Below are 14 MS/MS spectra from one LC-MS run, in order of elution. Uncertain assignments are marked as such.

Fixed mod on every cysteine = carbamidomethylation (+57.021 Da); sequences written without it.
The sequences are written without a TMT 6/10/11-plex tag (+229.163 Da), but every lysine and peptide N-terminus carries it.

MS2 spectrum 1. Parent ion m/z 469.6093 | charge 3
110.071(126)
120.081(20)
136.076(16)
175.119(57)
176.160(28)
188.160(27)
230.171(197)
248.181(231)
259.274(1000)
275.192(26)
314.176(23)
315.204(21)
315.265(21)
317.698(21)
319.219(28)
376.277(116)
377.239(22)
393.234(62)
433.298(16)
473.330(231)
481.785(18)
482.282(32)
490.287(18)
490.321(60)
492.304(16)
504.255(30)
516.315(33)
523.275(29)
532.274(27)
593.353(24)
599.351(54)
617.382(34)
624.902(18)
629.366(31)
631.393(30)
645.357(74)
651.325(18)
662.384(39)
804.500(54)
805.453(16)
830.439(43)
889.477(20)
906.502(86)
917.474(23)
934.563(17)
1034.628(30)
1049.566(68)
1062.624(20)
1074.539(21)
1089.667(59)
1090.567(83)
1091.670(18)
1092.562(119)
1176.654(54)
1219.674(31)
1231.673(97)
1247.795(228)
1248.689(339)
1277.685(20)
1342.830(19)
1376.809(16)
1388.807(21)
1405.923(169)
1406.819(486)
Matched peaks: {"376.277": "y1", "473.330": "y2", "617.382": "y4", "377.239": "b1", "662.384": "b3", "516.315": "b2-NH3", "645.357": "b3-NH3", "830.439": "b5-NH3", "917.474": "b6-NH3", "1406.819": "p", "120.081": "immonium F", "230.171": "cleaved tag"}
Interpretation: FREQGSPK 90%
Mods: only the fixed ones; Elemental formula: C57[13C]8H105N15[15N]2O17; Precursor error: -1.6 ppm; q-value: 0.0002; Precursor neutral mass: 1405.806 Da

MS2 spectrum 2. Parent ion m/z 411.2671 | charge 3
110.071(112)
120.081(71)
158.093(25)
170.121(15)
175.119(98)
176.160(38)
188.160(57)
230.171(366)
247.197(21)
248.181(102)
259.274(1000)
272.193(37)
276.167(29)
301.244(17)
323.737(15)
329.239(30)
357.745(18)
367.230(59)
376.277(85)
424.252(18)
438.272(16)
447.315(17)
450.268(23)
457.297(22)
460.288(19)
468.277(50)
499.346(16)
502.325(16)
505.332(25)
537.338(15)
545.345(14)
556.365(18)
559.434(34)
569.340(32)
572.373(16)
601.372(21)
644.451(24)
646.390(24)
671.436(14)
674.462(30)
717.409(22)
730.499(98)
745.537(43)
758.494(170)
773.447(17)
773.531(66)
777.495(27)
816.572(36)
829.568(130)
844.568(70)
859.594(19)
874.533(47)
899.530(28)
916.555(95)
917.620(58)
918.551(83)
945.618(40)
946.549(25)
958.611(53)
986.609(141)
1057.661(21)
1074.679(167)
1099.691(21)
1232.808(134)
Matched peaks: {"376.277": "y1", "367.230": "y5^2", "329.239": "b1", "499.346": "b3", "556.365": "b4", "572.373": "y3-NH3", "773.447": "y6-NH3", "301.244": "a1", "230.171": "cleaved tag"}
Interpretation: VLGGSGRK 90%
Mods: only the fixed ones; Elemental formula: C48[13C]8H100N14[15N]2O14; Precursor error: -1.6 ppm; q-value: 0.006; Precursor neutral mass: 1230.779 Da
Likely co-fragmented peptide: KSVATIR, charge 3, m/z 411.61; its peaks: y1 175.119, y4 460.288, y6 646.390, b2 674.462, b3 773.531, b4 844.568, b5 945.618

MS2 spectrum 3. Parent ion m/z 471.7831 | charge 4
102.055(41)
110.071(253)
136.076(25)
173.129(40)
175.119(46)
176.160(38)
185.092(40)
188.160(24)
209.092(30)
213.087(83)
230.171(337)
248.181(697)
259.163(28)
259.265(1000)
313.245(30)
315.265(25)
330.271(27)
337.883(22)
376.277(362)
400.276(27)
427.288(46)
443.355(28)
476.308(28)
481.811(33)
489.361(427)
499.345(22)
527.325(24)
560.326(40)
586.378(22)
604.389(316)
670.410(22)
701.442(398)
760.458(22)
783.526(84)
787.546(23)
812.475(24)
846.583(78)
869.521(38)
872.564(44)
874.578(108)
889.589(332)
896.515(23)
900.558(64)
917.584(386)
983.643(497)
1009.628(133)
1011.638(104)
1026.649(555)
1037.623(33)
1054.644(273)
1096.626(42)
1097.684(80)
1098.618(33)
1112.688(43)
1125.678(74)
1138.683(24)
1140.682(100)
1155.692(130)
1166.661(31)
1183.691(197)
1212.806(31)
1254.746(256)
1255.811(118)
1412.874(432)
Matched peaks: {"376.277": "y1", "489.361": "y2", "604.389": "y3", "701.442": "y4", "917.584": "b6", "1054.644": "b7", "1183.691": "b8", "586.378": "y3-H2O", "812.475": "y5-H2O", "900.558": "b6-NH3", "1037.623": "b7-NH3", "1166.661": "b8-NH3", "889.589": "a6", "1026.649": "a7", "1155.692": "a8", "102.055": "immonium E", "110.071": "immonium H", "230.171": "cleaved tag"}
Interpretation: IVPIQHHEPDLK 65% or IVPIQHHEDPLK 5%
Precursor neutral mass: 1883.103 Da

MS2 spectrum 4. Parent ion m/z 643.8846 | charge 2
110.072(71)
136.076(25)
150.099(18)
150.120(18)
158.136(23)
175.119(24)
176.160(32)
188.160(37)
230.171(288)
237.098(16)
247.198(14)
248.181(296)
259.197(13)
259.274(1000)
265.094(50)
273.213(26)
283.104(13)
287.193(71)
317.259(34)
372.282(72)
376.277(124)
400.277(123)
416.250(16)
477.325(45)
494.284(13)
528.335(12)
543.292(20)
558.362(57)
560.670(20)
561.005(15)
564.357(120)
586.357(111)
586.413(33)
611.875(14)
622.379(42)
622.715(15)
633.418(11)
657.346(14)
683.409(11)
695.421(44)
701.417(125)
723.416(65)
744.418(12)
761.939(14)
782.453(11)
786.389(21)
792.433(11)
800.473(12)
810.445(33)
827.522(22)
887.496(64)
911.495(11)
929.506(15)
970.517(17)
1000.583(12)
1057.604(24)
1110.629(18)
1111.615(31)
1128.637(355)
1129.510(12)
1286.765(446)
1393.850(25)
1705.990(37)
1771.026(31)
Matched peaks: {"376.277": "y1", "477.325": "y2", "564.357": "y3", "701.417": "y4", "887.496": "y5", "1000.583": "y6", "287.193": "b1", "400.277": "b2", "586.357": "b3", "723.416": "b4", "810.445": "b5", "911.495": "b6", "683.409": "y4-H2O", "792.433": "b5-H2O", "259.197": "a1", "372.282": "a2", "558.362": "a3", "695.421": "a4", "782.453": "a5", "1286.765": "p", "110.072": "immonium H", "230.171": "cleaved tag"}
Interpretation: GLWHSTK 99%
Mods: only the fixed ones; Elemental formula: C54[13C]8H97N13[15N]2O14; Precursor error: -0.2 ppm; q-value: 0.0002; Precursor neutral mass: 1285.755 Da

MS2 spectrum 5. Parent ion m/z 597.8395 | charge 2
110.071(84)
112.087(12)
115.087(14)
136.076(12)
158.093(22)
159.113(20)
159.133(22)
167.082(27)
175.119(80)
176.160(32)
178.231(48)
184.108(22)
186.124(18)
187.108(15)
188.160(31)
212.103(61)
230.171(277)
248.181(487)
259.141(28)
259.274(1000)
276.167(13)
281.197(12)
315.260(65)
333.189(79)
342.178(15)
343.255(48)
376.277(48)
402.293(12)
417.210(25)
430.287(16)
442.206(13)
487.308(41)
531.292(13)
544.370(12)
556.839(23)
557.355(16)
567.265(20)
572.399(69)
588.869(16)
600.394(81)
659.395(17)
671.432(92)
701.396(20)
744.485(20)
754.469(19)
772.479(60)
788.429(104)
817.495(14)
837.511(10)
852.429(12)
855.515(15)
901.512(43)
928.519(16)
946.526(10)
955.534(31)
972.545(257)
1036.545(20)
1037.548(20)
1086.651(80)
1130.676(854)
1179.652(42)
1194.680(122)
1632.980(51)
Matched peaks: {"175.119": "y1", "276.167": "y2", "852.429": "y8", "343.255": "b1", "430.287": "b2", "487.308": "b3", "600.394": "b4", "671.432": "b5", "772.479": "b6", "158.093": "y1-NH3", "259.141": "y2-NH3", "531.292": "y5-CH4SO", "701.396": "y7-CH4SO", "788.429": "y8-CH4SO", "754.469": "b6-H2O", "855.515": "b7-CH4SO", "901.512": "b7-H2O", "315.260": "a1", "402.293": "a2", "572.399": "a4", "744.485": "a6", "1194.680": "p", "112.087": "immonium R-NH3", "230.171": "cleaved tag"}
Interpretation: LSGIATM[+15.9949]TR 90%
Mods: oxidation on M7; Elemental formula: C47[13C]4H92N13[15N]O16S; Precursor error: +0.3 ppm; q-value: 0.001; Precursor neutral mass: 1193.664 Da

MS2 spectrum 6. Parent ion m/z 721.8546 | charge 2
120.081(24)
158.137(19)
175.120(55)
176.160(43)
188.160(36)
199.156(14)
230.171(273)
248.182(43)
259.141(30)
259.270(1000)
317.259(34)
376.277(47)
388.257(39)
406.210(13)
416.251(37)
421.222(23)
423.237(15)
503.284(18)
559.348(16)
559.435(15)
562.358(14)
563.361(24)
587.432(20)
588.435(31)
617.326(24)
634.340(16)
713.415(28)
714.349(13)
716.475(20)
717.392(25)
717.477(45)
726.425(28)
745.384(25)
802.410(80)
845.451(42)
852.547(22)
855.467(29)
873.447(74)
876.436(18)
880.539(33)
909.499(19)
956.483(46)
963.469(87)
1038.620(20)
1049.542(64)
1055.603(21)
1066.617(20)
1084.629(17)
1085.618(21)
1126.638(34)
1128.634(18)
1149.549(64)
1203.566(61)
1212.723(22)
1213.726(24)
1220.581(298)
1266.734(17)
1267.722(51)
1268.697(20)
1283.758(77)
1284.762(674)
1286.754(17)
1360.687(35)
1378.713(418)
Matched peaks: {"175.120": "y1", "423.237": "y3", "416.251": "b1", "503.284": "b2", "617.326": "b3", "745.384": "b4", "802.410": "b5", "873.447": "b6", "259.141": "y2-NH3", "406.210": "y3-NH3", "876.436": "y8-CH4SO", "963.469": "y9-CH4SO", "956.483": "b7-CH4SO", "1149.549": "b8-H2O", "388.257": "a1", "717.392": "a4", "845.451": "a6", "120.081": "immonium F", "230.171": "cleaved tag"}
Interpretation: WSNQGAM[+15.9949]FTR 90%
Mods: oxidation on M7; Elemental formula: C60[13C]4H96N17[15N]O18S; Precursor error: -2.0 ppm; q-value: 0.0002; Precursor neutral mass: 1441.695 Da

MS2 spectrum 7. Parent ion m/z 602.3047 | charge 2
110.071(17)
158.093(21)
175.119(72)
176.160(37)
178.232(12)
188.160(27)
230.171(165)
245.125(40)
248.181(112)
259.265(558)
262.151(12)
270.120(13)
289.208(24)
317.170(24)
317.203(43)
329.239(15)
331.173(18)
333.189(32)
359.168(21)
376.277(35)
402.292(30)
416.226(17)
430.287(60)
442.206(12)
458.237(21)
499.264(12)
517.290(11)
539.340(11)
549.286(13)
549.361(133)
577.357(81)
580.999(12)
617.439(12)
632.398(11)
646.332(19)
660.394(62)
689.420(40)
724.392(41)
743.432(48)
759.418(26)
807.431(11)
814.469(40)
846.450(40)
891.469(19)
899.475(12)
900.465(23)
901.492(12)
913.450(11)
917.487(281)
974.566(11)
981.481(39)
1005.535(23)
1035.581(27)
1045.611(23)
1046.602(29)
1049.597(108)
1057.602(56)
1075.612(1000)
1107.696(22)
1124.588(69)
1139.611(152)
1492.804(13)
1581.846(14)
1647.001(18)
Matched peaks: {"175.119": "y1", "262.151": "y2", "333.189": "y3", "317.203": "b1", "430.287": "b2", "577.357": "b3", "724.392": "b4", "158.093": "y1-NH3", "245.125": "y2-NH3", "416.226": "y4-CH4SO", "660.394": "b4-CH4SO", "807.431": "b5-CH4SO", "289.208": "a1", "402.292": "a2", "549.361": "a3", "230.171": "cleaved tag"}
Interpretation: SLFM[+15.9949]M[+15.9949]ASR 90%
Mods: oxidation on M4 and oxidation on M5; Elemental formula: C48[13C]4H87N12[15N]O15S2; Precursor error: -3.5 ppm; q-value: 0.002; Precursor neutral mass: 1202.595 Da

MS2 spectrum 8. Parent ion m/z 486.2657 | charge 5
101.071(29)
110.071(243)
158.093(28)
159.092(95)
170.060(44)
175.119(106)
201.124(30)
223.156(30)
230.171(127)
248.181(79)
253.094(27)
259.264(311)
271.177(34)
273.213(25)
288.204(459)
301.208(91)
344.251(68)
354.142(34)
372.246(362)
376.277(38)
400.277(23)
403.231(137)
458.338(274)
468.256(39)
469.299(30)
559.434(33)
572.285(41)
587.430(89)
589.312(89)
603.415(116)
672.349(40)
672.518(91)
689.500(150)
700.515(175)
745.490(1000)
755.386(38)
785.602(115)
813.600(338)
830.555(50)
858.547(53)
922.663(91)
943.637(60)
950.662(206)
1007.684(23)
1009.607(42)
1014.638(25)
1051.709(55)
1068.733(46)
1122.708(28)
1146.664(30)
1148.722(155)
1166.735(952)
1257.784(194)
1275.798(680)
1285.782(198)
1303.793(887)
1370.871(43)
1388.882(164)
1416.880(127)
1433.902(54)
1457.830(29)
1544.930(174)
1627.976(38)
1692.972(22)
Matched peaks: {"175.119": "y1", "288.204": "y2", "403.231": "y3", "589.312": "y4", "587.430": "b1", "700.515": "b2", "813.600": "b3", "950.662": "b4", "1051.709": "b5", "1166.735": "b6", "1303.793": "b7", "1416.880": "b8", "1544.930": "b9", "158.093": "y1-NH3", "271.177": "y2-NH3", "572.285": "y4-NH3", "672.349": "y5-CH4SO", "1148.722": "b6-H2O", "1285.782": "b7-H2O", "1627.976": "b10-CH4SO", "559.434": "a1", "672.518": "a2", "785.602": "a3", "922.663": "a4", "1275.798": "a7", "1388.882": "a8", "253.094": "internal DH", "354.142": "internal HTD", "101.071": "immonium Q", "110.071": "immonium H", "159.092": "immonium W", "230.171": "cleaved tag"}
Interpretation: KLLHTDHIQM[+15.9949]M[+15.9949]WDLR 99%
Mods: oxidation on M10 and oxidation on M11; Elemental formula: C102[13C]8H177N27[15N]2O28S2; Precursor error: -1.9 ppm; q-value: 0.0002; Precursor neutral mass: 2426.292 Da

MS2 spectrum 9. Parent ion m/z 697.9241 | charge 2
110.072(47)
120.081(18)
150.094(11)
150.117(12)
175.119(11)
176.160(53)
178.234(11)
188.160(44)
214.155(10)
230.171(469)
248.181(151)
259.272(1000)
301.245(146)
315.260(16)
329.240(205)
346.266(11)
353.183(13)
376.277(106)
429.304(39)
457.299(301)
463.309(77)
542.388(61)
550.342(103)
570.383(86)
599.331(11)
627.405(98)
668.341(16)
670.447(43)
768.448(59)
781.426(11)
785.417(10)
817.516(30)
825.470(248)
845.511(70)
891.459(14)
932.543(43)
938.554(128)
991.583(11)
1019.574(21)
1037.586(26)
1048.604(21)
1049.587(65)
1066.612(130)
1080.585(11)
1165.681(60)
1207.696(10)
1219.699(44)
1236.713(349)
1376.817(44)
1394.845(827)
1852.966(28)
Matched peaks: {"376.277": "y1", "463.309": "y2", "550.342": "y3", "768.448": "y5", "825.470": "y6", "938.554": "y7", "1066.612": "y8", "329.240": "b1", "457.299": "b2", "570.383": "b3", "627.405": "b4", "845.511": "b6", "932.543": "b7", "1019.574": "b8", "1048.604": "y8-H2O", "1049.587": "y8-NH3", "301.245": "a1", "429.304": "a2", "542.388": "a3", "817.516": "a6", "991.583": "a8", "1394.845": "p", "120.081": "immonium F", "230.171": "cleaved tag"}
Interpretation: VQIGAFSSK 99%
Mods: only the fixed ones; Elemental formula: C58[13C]8H109N13[15N]2O17; Precursor error: +0.1 ppm; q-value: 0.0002; Precursor neutral mass: 1393.834 Da

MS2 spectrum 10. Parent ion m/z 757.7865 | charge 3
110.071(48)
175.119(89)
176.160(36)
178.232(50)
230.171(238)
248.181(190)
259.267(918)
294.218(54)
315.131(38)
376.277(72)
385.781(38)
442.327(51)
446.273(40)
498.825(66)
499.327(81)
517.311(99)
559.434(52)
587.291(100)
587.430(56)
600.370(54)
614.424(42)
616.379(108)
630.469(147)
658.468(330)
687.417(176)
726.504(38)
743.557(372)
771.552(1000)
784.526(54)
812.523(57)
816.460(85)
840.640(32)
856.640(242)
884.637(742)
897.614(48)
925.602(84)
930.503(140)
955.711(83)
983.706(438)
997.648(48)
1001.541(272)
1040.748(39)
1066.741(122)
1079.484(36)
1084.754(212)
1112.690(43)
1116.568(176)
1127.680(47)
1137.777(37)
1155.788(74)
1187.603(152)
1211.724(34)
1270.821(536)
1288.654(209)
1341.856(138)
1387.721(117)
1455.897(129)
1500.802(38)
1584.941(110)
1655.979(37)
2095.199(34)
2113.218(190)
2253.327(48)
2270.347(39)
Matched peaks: {"175.119": "y1", "446.273": "y4", "517.311": "y5", "616.379": "y6", "687.417": "y7", "816.460": "y8", "930.503": "y9", "1001.541": "y10", "1116.568": "y11", "1187.603": "y12", "1288.654": "y13", "1387.721": "y14", "1500.802": "y15", "587.430": "b1", "294.218": "b1^2", "658.468": "b2", "771.552": "b3", "884.637": "b4", "983.706": "b5", "1084.754": "b6", "1155.788": "b7", "1270.821": "b8", "1341.856": "b9", "1455.897": "b10", "1584.941": "b11", "1655.979": "b12", "1066.741": "b6-H2O", "1137.777": "b7-H2O", "559.434": "a1", "630.469": "a2", "743.557": "a3", "856.640": "a4", "955.711": "a5", "315.131": "internal ANE", "230.171": "cleaved tag"}
Interpretation: KALIVTADANEAVALSAR 99%
Mods: only the fixed ones; Elemental formula: C94[13C]8H177N25[15N]2O30; Precursor error: +0.6 ppm; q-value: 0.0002; Precursor neutral mass: 2270.338 Da

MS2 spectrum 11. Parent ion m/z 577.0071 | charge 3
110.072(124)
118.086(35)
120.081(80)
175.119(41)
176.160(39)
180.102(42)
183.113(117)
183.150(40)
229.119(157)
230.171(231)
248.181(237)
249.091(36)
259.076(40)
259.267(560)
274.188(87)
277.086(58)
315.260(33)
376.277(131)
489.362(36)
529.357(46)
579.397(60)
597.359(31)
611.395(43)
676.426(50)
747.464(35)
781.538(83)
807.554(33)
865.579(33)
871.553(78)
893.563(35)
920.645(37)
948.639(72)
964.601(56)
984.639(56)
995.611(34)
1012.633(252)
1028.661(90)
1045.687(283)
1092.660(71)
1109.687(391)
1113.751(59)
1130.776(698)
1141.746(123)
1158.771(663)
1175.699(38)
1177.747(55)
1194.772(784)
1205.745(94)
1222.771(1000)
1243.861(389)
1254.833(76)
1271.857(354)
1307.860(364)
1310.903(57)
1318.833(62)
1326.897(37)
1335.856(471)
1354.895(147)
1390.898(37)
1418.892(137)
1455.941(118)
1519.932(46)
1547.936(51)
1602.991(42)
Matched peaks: {"118.086": "y1", "1012.633": "b6", "1109.687": "b7", "1222.771": "b8", "1335.856": "b9", "229.119": "y2-H2O", "948.639": "b6-CH4SO", "995.611": "b6-NH3", "1045.687": "b7-CH4SO", "1092.660": "b7-NH3", "1158.771": "b8-CH4SO", "1205.745": "b8-NH3", "1271.857": "b9-CH4SO", "1318.833": "b9-NH3", "1418.892": "b10-CH4SO", "1547.936": "b11-CH4SO", "984.639": "a6", "1194.772": "a8", "1307.860": "a9", "230.171": "cleaved tag"}
Interpretation: RRPM[+15.9949]ILPIIM[+15.9949]EV 90%
Mods: oxidation on M4 and oxidation on M10; Elemental formula: C74[13C]4H138N19[15N]O19S2; Precursor error: +0.1 ppm; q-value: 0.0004; Precursor neutral mass: 1727.999 Da

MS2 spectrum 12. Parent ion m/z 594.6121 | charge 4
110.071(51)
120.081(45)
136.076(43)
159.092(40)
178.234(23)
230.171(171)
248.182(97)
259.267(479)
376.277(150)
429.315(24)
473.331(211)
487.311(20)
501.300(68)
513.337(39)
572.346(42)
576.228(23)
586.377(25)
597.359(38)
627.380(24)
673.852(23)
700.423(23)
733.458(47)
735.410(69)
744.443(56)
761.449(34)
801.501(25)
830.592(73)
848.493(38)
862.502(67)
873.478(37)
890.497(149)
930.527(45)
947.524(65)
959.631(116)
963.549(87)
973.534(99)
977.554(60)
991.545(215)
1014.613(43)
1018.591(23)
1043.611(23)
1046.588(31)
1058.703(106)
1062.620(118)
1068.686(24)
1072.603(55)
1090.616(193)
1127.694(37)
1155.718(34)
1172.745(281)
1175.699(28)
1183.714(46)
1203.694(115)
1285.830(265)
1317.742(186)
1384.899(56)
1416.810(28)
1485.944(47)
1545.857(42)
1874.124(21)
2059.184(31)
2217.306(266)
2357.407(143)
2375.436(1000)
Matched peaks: {"376.277": "y1", "473.331": "y2", "830.592": "y3", "959.631": "y4", "1058.703": "y5", "1172.745": "y6", "1285.830": "y7", "1384.899": "y8", "1485.944": "y9", "501.300": "b2", "761.449": "b4", "890.497": "b5", "991.545": "b6", "1090.616": "b7", "1203.694": "b8", "1317.742": "b9", "1416.810": "b10", "1545.857": "b11", "1155.718": "y6-NH3", "597.359": "b3-NH3", "873.478": "b5-NH3", "973.534": "b6-H2O", "1072.603": "b7-H2O", "733.458": "a4", "862.502": "a5", "963.549": "a6", "1062.620": "a7", "1175.699": "a8", "2375.436": "p", "487.311": "internal EK", "586.377": "internal VEK", "700.423": "internal NVEK", "120.081": "immonium F", "230.171": "cleaved tag"}
Interpretation: RDLFETVLNVEKPK 99%
Mods: only the fixed ones; Elemental formula: C100[13C]12H186N23[15N]3O29; Precursor error: +0.0 ppm; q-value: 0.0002; Precursor neutral mass: 2374.419 Da

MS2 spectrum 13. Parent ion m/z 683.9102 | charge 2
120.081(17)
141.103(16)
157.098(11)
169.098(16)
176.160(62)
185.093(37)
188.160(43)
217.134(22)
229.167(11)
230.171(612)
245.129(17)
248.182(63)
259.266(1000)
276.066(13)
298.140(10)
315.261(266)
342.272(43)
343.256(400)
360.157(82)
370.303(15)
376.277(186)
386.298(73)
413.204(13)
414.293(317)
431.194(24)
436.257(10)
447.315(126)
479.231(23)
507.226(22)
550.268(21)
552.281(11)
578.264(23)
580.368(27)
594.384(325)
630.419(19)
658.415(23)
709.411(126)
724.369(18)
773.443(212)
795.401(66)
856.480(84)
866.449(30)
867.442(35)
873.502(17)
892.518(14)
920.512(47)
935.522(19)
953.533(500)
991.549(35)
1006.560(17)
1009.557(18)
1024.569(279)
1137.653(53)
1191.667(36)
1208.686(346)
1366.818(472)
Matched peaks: {"376.277": "y1", "447.315": "y2", "594.384": "y3", "709.411": "y4", "856.480": "y5", "953.533": "y6", "1024.569": "y7", "343.256": "b1", "414.293": "b2", "658.415": "b4", "773.443": "b5", "920.512": "b6", "991.549": "b7", "935.522": "y6-H2O", "1006.560": "y7-H2O", "315.261": "a1", "386.298": "a2", "630.419": "a4", "892.518": "a6", "1366.818": "p", "141.103": "internal AP-CO", "169.098": "internal AP", "217.134": "internal PF-CO", "245.129": "internal PF", "360.157": "internal PFD", "431.194": "internal APFD", "507.226": "internal PFDF", "578.264": "internal PFDFA", "120.081": "immonium F", "230.171": "cleaved tag"}
Interpretation: IAPFDFAK 99%
Mods: only the fixed ones; Elemental formula: C61[13C]8H105N11[15N]2O15; Precursor error: -0.3 ppm; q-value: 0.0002; Precursor neutral mass: 1365.806 Da

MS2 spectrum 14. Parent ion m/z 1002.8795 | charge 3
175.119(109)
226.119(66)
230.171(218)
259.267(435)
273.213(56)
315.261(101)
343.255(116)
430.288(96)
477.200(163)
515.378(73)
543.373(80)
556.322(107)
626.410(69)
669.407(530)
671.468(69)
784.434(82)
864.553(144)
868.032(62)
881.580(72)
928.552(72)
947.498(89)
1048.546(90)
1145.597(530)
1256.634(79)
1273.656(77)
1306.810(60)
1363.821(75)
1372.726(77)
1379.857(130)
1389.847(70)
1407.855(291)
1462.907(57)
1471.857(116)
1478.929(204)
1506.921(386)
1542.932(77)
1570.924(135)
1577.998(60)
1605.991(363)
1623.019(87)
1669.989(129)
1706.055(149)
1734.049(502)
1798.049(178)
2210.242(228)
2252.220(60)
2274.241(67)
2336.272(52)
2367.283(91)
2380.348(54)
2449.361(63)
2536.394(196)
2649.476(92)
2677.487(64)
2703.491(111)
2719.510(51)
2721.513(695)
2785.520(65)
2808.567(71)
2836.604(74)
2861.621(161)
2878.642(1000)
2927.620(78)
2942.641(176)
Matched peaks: {"175.119": "y1", "343.255": "b1", "430.288": "b2", "543.373": "b3", "1471.857": "b11", "1570.924": "b12", "1669.989": "b13", "1798.049": "b14", "2274.241": "b18", "556.322": "y6-CH4SO", "669.407": "y7-CH4SO", "784.434": "y8-CH4SO", "947.498": "y9-CH4SO", "1048.546": "y10-CH4SO", "1145.597": "y11-CH4SO", "1273.656": "y12-CH4SO", "1372.726": "y13-CH4SO", "626.410": "b4-CH4SO", "881.580": "b6-CH4SO", "928.552": "b6-NH3", "1306.810": "b10-CH4SO", "1407.855": "b11-CH4SO", "1506.921": "b12-CH4SO", "1605.991": "b13-CH4SO", "1734.049": "b14-CH4SO", "2210.242": "b18-CH4SO", "2380.348": "b20-CH4SO", "315.261": "a1", "515.378": "a3", "1542.932": "a12", "230.171": "cleaved tag"}
Interpretation: LSLM[+15.9949]VRPQLSTVVQPTYDIGAVAM[+15.9949]R 90%
Mods: oxidation on M4 and oxidation on M24; Elemental formula: C129[13C]4H225N34[15N]O39S2; Precursor error: -2.6 ppm; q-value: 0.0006; Precursor neutral mass: 3005.617 Da

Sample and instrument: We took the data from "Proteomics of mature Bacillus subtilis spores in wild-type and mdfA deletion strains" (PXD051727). Material from Bacillus subtilis PY79 was analysed. Sample details: strain: PY79; material: mature spores; extract: high pH reversed-phase peptide fraction; fraction: 7. Proteins were subjected to digestion with trypsin. Recorded on Orbitrap Fusion.